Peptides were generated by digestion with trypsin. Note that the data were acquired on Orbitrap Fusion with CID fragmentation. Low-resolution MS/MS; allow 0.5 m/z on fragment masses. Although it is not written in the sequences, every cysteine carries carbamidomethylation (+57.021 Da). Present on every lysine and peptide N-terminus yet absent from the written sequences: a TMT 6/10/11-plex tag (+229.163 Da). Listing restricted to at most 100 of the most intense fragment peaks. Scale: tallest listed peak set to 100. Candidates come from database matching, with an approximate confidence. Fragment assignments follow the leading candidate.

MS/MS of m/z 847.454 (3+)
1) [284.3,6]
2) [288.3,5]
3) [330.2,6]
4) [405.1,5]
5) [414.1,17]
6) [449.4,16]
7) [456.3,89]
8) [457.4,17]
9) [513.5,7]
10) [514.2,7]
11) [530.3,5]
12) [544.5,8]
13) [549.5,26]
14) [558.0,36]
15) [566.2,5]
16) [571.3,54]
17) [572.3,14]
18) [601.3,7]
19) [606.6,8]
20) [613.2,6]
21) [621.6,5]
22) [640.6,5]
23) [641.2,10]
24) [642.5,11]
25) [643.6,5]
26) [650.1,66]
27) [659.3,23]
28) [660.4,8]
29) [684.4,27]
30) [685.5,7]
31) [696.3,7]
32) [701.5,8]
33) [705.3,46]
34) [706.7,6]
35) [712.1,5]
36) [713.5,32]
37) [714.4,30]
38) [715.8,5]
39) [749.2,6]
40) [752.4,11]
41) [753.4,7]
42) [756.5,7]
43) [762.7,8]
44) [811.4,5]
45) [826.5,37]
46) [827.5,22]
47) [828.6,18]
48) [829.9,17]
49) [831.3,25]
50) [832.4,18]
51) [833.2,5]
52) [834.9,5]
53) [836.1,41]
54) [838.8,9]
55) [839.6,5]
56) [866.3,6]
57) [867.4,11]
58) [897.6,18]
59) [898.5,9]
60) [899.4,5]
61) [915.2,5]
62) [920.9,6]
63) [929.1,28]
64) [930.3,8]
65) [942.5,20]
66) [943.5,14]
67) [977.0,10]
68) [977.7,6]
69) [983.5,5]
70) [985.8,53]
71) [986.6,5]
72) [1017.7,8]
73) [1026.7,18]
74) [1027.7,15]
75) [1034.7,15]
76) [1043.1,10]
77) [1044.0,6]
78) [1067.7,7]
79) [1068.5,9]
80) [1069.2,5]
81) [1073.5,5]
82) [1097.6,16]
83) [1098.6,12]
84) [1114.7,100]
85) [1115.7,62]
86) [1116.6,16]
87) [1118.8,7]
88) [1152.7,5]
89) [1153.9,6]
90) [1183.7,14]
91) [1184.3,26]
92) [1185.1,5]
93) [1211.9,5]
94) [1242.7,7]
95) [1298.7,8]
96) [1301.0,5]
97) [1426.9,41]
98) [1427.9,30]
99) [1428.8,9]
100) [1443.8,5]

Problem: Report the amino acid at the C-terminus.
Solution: Arginine, written R.

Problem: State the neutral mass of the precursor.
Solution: That works out to 2539.340 Da: (m/z − 1.00728) × 3.

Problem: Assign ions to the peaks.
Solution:
| m/z | ion |
|---|---|
| 288.3 | y2+ |
| 456.3 | y4+ |
| 571.3 | y5+ |
| 684.4 | y6+ |
| 831.3 | y7+ |
| 1017.7 | y8+ |
| 1114.7 | y9+ |
| 558.0 | y9++ |
| 1242.7 | y10+ |
| 1443.8 | y12+ |
| 642.5 | b4+ |
| 713.5 | b5+ |
| 826.5 | b6+ |
| 897.6 | b7+ |
| 449.4 | b7++ |
| 1026.7 | b8+ |
| 1097.6 | b9+ |
| 1298.7 | b11+ |
| 650.1 | b11++ |
| 1426.9 | b12+ |
| 762.7 | b13++ |
| 929.1 | b15++ |
| 1183.7 | b20++ |
| 696.3 | b5-NH3+ |
| 985.8 | y18++ or b16++ |
| 572.3 | y5+ M+1 |
| 643.6 | b4+ M+1 |
| 685.5 | y6+ M+1 |
| 827.5 | b6+ M+1 |
| 898.5 | b7+ M+1 |
| 1027.7 | b8+ M+1 |
| 1098.6 | b9+ M+1 |
| 1115.7 | y9+ M+1 |
| 1427.9 | b12+ M+1 |

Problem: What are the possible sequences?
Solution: NLNAAIAEANSQPWFLDPAIR (confidence 99%)